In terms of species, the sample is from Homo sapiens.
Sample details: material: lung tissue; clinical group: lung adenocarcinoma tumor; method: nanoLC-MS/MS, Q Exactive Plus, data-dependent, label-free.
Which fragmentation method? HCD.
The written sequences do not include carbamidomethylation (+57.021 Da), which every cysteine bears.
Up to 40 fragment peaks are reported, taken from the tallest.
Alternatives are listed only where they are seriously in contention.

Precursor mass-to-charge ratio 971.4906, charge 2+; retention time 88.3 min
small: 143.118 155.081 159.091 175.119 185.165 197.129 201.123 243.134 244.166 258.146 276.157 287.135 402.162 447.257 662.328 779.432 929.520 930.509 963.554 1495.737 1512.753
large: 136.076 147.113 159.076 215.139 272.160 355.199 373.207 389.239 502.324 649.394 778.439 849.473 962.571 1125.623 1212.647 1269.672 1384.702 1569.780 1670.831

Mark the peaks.
147.11 y1, 276.16 y2, 389.24 y3, 502.32 y4, 649.39 y5, 778.44 y6, 849.47 y7, 1125.62 y9, 1212.65 y10, 1269.67 y11, 1384.70 y12, 1512.75 y13, 1569.78 y14, 1670.83 y15, 159.08 b2, 272.16 b3, 373.21 b4, 258.15 y2-H2O, 1495.74 y13-NH3, 355.20 b4-H2O, 244.17 a3, 197.13 int(IT-H2O), 215.14 int(IT), 243.13 int(LE), 287.14 int(TGQ), 402.16 int(TGQD), 136.08 imm Y

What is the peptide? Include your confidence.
{"TGITGQDGSYLAEFLLEK": "99%"}

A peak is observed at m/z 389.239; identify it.
The peak at m/z 389.239 belongs to y3, i.e. the last 3 residues (LEK), charge 1+.

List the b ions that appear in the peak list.
b2, b3 and b4.

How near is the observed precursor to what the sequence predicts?
Referenced to the computed m/z of 971.4938, the error is -3.3 ppm.

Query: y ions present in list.
y1, y2, y3, y4, y5, y6, y7, y9, y10, y11, y12, y13, y14 and y15.